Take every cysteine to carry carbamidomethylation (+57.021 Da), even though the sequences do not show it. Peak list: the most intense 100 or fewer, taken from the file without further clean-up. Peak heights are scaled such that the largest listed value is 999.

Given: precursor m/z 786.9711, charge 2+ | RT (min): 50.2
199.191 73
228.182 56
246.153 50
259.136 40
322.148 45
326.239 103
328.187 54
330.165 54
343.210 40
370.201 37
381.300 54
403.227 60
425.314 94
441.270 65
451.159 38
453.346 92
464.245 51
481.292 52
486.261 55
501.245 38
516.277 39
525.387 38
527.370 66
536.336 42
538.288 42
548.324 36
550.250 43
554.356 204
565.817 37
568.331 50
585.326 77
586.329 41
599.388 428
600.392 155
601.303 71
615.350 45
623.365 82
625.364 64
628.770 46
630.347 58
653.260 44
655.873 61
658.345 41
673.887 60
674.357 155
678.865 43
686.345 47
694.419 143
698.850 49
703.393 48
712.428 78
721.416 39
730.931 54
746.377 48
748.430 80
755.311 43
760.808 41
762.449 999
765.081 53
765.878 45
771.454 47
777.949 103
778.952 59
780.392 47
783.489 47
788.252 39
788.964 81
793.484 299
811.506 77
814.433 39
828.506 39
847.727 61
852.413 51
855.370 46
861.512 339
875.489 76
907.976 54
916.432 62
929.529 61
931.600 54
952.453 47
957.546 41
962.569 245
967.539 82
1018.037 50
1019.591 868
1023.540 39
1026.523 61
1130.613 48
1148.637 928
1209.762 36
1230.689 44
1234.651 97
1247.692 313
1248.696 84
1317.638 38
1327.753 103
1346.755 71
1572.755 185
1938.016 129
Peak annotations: 599.39 is y5, 762.45 is y6 +Y, 861.51 is y7 +V, 962.57 is y8 +T, 1019.59 is y9 +G, 1148.64 is y10 +E, 1247.69 is y11 +V, 1346.76 is y12 +V, 673.89 is y12²⁺, 326.24 is b3 +LLV, 425.31 is b4 +V, 554.36 is b5 +E, 712.43 is b7 +GT, 811.51 is b8 +V, 259.14 is y2-NH3, 1130.61 is y10-H2O, 565.82 is y10-H2O²⁺, 1230.69 is y11-NH3, 615.35 is y11-H2O²⁺, 721.42 is y13-H2O²⁺, 536.34 is b5-H2O, 694.42 is b7-H2O, 793.48 is b8-H2O, 328.19 is int VVE, 441.27 is int LVVE, 600.39 is y5+i, 1248.70 is y11+i
Putative IDs:
1. LLVVEGTVYPLLTR - confident
Precursor error: -0.7 ppm; Intensity explained: 58%; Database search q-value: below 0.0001; Measured neutral mass: 1571.928 Da; Order not shown by the fragments: P10-R14

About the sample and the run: The sample was taken from Flavobacterium johnsoniae. Cleavage enzyme: trypsin. These spectra were measured on timsTOF Pro.